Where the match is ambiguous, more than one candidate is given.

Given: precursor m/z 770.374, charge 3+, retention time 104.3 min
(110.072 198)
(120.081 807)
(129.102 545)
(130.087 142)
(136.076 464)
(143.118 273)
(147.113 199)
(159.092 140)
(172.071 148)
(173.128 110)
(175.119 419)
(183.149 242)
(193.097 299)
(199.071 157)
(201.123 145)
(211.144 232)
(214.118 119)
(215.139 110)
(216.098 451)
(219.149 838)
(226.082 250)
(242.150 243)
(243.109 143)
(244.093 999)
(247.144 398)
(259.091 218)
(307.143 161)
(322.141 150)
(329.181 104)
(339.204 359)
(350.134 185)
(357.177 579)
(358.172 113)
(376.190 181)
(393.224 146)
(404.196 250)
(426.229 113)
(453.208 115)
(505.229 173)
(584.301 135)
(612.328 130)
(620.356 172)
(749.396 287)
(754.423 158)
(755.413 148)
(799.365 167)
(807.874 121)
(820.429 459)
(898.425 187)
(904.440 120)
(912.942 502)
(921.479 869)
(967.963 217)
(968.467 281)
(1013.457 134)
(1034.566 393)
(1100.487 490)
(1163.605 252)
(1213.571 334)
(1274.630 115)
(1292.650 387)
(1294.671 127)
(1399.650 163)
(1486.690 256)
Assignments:
y1 +R 175.119
y3 +YD 453.208
y7 898.425
y8 +D 1013.457
y9 +S 1100.487
y10 +L 1213.571
y11 +W 1399.650
y12 +S 1486.690
y13^2+ +Q 807.874
y15^2+ +PL 912.942
b2 +NE 244.093
b3 +L 357.177
y6-H2O^2+ 376.190
y13-NH3^2+ 799.365
y16-H2O^2+ 967.963
y16-NH3^2+ 968.467
b2-H2O 226.082
a2 216.098
a3 329.181
LQP internal 339.204
imm Y 136.076
imm W 159.092
Shortlist: {"NELQPLQSWLSDESTKYDR": "firm"}
Formula: C100H153N27O36; Calculated mass: 2308.0972 Da; Share of listed intensity explained: 39%; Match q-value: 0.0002; Protein's organism: Tenebrio molitor; Order not fixed by the main ion series: N1-E2, P5-L6, E13-K16, Y17-D18

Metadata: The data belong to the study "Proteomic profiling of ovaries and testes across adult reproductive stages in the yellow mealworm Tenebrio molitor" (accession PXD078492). Sample source (organism): Tenebrio molitor. Experimental condition: material: ovary; time: 1 days post-eclosion. The protein sample was treated with trypsin for digestion. For these measurements the instrument was Q Exactive HF and fragmentation was done by HCD.